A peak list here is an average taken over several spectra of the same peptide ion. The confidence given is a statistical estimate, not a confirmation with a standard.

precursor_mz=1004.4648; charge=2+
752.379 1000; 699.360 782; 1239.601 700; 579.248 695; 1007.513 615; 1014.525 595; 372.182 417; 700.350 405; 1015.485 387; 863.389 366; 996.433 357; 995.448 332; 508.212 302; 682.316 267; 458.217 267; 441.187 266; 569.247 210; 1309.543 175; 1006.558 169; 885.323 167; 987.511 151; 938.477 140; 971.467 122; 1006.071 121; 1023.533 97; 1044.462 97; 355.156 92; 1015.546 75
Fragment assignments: 441.187 b4-NH3+; 458.217 b4+; 508.212 y4+; 569.247 b5-NH3+; 579.248 y5+; 699.360 b6+; 863.389 y8+; 995.448 parent-H2O++; 1044.462 b9+; 1309.543 y12+
Proposed peptides: {"QTLDQIGC[+57.0215]QTNAVAMSDR": "90%"}
Chemical formula: C79H134N26O31S2
Calculated monoisotopic mass: 2006.9150 Da
Matched intensity: 37%
Residues whose order the peaks leave open: Q1-D4, Q5-I6, G7-Q9, N11-V13, M15-R18

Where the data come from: The sample derives from Zea mays. Fragment ions were generated by CID.